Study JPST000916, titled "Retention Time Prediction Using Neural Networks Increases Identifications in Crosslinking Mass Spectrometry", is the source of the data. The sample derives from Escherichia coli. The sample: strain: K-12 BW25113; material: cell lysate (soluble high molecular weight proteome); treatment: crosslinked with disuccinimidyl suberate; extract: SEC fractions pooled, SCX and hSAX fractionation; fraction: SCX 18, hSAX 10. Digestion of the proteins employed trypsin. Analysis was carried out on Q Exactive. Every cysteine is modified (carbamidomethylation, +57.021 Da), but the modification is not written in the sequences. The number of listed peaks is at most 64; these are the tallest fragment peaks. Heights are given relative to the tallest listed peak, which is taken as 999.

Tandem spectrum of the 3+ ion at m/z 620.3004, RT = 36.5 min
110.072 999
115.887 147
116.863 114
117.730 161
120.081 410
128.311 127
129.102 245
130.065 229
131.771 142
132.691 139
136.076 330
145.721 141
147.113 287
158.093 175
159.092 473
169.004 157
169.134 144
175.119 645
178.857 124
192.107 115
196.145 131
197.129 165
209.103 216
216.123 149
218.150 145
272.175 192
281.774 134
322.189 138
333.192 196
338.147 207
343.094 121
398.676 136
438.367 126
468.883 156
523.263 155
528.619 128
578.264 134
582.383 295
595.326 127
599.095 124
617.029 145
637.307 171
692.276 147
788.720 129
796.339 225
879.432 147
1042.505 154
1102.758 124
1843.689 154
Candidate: AHEIQGCIALENSFNR
Estimated probability: 0.90
Modified residues: only the fixed ones
Precursor mass error: +0.1 ppm
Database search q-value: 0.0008
Ions assigned:
110.072 999 Imm-H
115.887 147 none
116.863 114 none
117.730 161 none
120.081 410 Imm-F
128.311 127 none
129.102 245 none
130.065 229 none
131.771 142 none
132.691 139 none
136.076 330 none
145.721 141 none
147.113 287 none
158.093 175 y(1)-17
159.092 473 none
169.004 157 none
169.134 144 none
175.119 645 y(1)
178.857 124 none
192.107 115 none
196.145 131 none
197.129 165 none
209.103 216 b(2)
216.123 149 none
218.150 145 none
272.175 192 none
281.774 134 none
322.189 138 none
333.192 196 none
338.147 207 b(3)
343.094 121 none
398.676 136 b(7)^2
438.367 126 none
468.883 156 none
523.263 155 y(4)
528.619 128 none
578.264 134 none
582.383 295 none
595.326 127 none
599.095 124 none
617.029 145 none
637.307 171 y(5)
692.276 147 none
788.720 129 none
796.339 225 b(7)
879.432 147 y(7)
1042.505 154 none
1102.758 124 none
1843.689 154 none